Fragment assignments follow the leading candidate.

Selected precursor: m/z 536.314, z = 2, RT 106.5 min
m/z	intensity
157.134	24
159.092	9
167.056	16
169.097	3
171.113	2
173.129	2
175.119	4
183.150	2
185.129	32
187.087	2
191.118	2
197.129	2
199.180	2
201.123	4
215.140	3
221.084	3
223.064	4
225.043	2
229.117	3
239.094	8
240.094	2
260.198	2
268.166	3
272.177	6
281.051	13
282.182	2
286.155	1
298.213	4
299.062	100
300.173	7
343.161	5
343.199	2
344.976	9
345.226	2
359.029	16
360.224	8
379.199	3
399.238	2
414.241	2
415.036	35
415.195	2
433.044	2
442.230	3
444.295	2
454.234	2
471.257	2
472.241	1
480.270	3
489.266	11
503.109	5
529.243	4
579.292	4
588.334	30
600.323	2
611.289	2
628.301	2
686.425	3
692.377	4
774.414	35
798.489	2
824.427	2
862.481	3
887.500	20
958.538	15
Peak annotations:
360.224,y3
489.266,y4
588.334,y5
774.414,y6
887.500,y7
958.538,y8
185.129,b2
298.213,b3
343.199,y3-NH3
471.257,y4-H2O
472.241,y4-NH3
286.155,y5-NH3²⁺
379.199,y6-NH3²⁺
157.134,a2
343.161,internal VEN
399.238,internal LWV
415.195,internal WVE
442.230,internal VENV
529.243,internal WVEN
159.092,W immonium
Best candidate: IALWVENVK [secure, 99%]
Modifications: none | Calculated monoisotopic mass: 1070.6124 Da | Intensity explained: 42% | Observed mass: 1070.613 Da | Order not fixed by the main ion series: N7-K9

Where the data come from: Species sampled: Aquifex aeolicus. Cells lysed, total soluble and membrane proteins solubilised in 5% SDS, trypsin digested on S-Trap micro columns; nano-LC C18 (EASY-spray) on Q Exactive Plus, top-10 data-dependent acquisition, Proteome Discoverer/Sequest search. Sample conditions: strain: VF5; material: cells; medium: SME mineral medium with thiosulfate under H2/CO2; time: late exponential phase; extract: total protein extract (5% SDS), S-Trap digestion. Proteins were digested with trypsin. Fragmentation | HCD.